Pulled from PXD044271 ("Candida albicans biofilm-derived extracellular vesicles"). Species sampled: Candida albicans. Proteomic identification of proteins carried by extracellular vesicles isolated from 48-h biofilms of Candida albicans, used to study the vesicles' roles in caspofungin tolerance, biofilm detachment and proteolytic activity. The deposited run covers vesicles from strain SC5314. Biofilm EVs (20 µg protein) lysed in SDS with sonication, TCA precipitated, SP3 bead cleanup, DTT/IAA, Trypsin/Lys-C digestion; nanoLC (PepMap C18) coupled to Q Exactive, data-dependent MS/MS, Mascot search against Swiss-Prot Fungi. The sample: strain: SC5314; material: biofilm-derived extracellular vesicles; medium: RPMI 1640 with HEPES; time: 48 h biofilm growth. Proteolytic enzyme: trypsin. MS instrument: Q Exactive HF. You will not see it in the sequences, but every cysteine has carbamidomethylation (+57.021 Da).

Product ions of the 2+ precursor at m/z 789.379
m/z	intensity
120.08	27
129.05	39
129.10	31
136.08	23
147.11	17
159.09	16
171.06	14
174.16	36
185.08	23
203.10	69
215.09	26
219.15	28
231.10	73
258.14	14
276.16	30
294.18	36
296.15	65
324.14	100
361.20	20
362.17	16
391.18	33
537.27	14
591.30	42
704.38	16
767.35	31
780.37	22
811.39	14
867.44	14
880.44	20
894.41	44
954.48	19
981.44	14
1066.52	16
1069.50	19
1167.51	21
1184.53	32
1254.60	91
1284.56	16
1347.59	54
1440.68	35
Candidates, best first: {"HWSTWITEQDFK": "90%"}
Modified residues: none
Molecular formula: C74H100N18O21
Theoretical neutral mass: 1576.7310 Da
Share of listed intensity explained: 55%
Cleavages seen: 8 of 11
Species: Candida albicans
Neutral mass: 1576.743 Da
Order taken from the database: S3-T4, T7-E8, Q9-D10
Peak identities:
324.14	b2
1254.60	y10
231.10	internal-TE
203.10	internal-TE-CO
296.15	a2
294.18	y2
1440.68	y11
129.10	y1-H2O
767.35	y6
120.08	immonium F
780.37	precursor-H2O++
880.44	y7
147.11	y1
159.09	immonium W
1066.52	y8
1284.56	b10
537.27	y4
811.39	b6